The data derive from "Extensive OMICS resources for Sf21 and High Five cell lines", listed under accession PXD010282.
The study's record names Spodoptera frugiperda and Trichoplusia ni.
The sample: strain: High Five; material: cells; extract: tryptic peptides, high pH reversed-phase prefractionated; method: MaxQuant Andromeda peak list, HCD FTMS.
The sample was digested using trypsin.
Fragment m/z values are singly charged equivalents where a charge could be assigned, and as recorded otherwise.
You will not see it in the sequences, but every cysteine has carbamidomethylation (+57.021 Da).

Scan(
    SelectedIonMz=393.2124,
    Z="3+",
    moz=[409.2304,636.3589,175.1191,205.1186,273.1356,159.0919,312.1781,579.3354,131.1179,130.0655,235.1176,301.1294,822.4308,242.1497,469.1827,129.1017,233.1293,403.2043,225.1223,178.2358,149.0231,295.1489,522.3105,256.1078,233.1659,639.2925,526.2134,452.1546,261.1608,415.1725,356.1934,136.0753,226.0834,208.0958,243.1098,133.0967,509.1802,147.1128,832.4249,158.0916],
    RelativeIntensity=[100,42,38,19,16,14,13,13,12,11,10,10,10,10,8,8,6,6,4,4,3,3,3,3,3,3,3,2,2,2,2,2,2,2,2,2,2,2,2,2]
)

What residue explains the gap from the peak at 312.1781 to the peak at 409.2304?
A difference of 97.0523 is observed; it matches proline (P), residue mass 97.0528.

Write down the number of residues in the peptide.
A total of 10 residues.

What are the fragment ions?
y1 175.1191
y2 312.1781
y3 409.2304
y3 2+ 205.1186
y4 522.3105
y5 579.3354
y6 636.3589
y7 822.4308
b2 242.1497
b3 356.1934
y1-NH3 158.0916
y2-NH3 295.1489
y7-NH3 2+ 403.2043
b2-NH3 225.1223
b6-NH3 639.2925
internal PH 235.1176
internal QN 243.1098
internal NW-CO 273.1356
internal NW 301.1294
internal NWGG 415.1725
W immonium 159.0919

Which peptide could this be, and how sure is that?
LQNWGGIPHR, very strong